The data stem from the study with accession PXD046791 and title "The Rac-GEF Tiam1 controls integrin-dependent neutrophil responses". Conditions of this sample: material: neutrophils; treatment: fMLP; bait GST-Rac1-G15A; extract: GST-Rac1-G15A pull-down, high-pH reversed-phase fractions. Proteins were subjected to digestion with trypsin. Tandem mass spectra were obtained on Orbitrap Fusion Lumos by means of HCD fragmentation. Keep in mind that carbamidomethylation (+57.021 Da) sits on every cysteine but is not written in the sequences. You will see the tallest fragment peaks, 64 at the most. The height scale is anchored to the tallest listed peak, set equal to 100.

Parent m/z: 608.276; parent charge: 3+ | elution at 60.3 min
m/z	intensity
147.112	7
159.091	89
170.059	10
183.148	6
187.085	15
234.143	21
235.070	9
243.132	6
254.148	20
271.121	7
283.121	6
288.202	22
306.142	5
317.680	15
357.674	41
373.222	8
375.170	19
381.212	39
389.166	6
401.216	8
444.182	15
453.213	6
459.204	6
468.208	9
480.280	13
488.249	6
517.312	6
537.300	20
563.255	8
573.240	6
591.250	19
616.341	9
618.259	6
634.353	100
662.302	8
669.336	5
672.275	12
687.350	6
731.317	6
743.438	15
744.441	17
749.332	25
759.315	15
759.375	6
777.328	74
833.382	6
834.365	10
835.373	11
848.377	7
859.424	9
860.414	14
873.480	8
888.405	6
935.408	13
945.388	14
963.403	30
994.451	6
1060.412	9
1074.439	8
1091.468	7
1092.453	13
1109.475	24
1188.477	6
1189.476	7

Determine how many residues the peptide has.
The peptide is 15 residues long.

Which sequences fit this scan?
DGDRFWWEN[Ammonia-loss]PGVFSK
Probability correct: 90%

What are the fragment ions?
* 147.112 = y1
* 159.091 = immonium W
* 234.143 = y2
* 254.148 = int(PGV)
* 317.680 = y6²⁺
* 357.674 = y7-NH3²⁺
* 381.212 = y3
* 389.166 = b6²⁺
* 401.216 = int(PGVF)
* 444.182 = b4
* 480.280 = y4
* 488.249 = int(PGVFS)
* 537.300 = y5
* 563.255 = a5
* 573.240 = b5-H2O
* 591.250 = b5
* 616.341 = y6-H2O
* 634.353 = y6
* 672.275 = b11²⁺
* 749.332 = a6
* 759.315 = b6-H2O
* 777.328 = b6
* 860.414 = y8
* 935.408 = a7
* 945.388 = b7-H2O
* 963.403 = b7
* 1074.439 = b8-H2O
* 1092.453 = b8

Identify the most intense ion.
The signal at m/z 634.353 corresponds to y6, namely the last 6 residues (PGVFSK), charge 1+.